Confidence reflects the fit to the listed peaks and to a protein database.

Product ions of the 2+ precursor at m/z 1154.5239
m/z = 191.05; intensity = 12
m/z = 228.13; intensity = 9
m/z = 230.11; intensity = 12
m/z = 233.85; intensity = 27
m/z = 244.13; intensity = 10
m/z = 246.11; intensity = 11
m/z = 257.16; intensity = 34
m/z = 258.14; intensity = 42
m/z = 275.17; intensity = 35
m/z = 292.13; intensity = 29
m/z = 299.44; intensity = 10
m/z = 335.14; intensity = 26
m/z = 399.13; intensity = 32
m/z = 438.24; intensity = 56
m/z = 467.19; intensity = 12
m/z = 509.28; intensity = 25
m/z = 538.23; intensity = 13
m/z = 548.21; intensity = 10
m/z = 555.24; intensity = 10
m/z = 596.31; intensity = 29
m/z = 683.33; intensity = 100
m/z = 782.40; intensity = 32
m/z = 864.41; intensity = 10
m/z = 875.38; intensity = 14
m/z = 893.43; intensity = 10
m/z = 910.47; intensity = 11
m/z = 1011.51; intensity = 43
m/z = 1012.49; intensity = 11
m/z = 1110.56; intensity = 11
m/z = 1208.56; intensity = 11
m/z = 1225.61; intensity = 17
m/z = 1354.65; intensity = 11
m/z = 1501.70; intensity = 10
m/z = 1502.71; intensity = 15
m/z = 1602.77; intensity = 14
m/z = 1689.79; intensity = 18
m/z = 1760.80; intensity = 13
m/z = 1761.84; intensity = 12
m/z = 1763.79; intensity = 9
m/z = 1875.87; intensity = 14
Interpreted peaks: y2+ (275.17) | y3+ (438.24) | y4+ (509.28) | y5+ (596.31) | y6+ (683.33) | y7+ (782.40) | y8+ (910.47) | y9+ (1011.51) | y10+ (1110.56) | y11+ (1225.61) | y12+ (1354.65) | y13+ (1501.70) | y14+ (1602.77) | y15+ (1689.79) | y16+ (1760.80) | b1+ (191.05) | b4+ (548.21) | y2-H2O+ (257.16) | y2-NH3+ (258.14) | y8-NH3+ (893.43) | y11-NH3+ (1208.56) | int QV (228.13) | int TQ (230.11) | int DK (244.13) | int SSA (246.11) | int YQ (292.13) | y13+ iso1 (1502.71)
ID: [+43.0058]-M[+15.9949]DKNASTFEDVTQVSSAYQK
Confidence: very strong, 99%
Not ruled out: n/a
Formula: C96H150N26O38S
Monoisotopic mass: 2307.0325 Da
Precursor error: +0.3 ppm
Backbone bonds with an ion: 16 of 19
Source protein: Src substrate cortactin (CTTN, Q14247)
Precursor neutral mass: 2307.033 Da
Residues whose order the peaks leave open: D2-N4, Q19-K20

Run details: Derived from Homo sapiens. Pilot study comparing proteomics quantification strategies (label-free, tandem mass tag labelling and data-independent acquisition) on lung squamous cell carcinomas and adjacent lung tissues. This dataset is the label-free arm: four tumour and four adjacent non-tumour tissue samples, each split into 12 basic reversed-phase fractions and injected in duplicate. Sample details: material: lung tissue; clinical group: lung squamous cell carcinoma tumor; method: label-free LC-MS/MS, Q Exactive, basic reversed-phase fractionation; fraction: bRPLC fraction 01. Protein digestion was performed with trypsin. Acquired with HCD fragmentation.